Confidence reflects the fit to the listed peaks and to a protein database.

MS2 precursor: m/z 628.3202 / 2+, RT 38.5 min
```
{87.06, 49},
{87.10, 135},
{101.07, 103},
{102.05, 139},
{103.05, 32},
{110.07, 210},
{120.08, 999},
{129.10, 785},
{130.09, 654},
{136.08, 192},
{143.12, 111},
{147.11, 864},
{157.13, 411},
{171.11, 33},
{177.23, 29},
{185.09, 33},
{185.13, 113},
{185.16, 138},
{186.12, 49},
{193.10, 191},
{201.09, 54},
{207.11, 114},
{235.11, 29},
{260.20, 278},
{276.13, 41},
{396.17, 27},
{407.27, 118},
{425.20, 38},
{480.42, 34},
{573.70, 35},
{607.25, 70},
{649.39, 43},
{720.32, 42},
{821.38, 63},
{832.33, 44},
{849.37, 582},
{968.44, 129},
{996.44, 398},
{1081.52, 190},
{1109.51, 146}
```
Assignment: [Carbamidomethyl]-YDRDLEFLK, low, 50%; or YD[Carbamidomethyl]RDLEFLK, very low, 10%; or YDRD[Carbamidomethyl]LEFLK, very low, 10%
Assigned peaks under the best match: immonium E = 102.05, immonium F = 120.08, y1-H2O = 129.10, y1-NH3 = 130.09, immonium Y = 136.08, y1 = 147.11, a1 = 193.10, y2 = 260.20, y3 = 407.27, b6 2+ = 425.20, b4 = 607.25, y5 = 649.39, b5 = 720.32, a6 = 821.38, b6 = 849.37, b7 = 996.44, b8 = 1109.51

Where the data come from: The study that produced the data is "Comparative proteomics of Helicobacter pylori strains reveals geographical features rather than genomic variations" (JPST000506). Sample conditions: organism: Helicobacter pylori. Proteolysis: trypsin.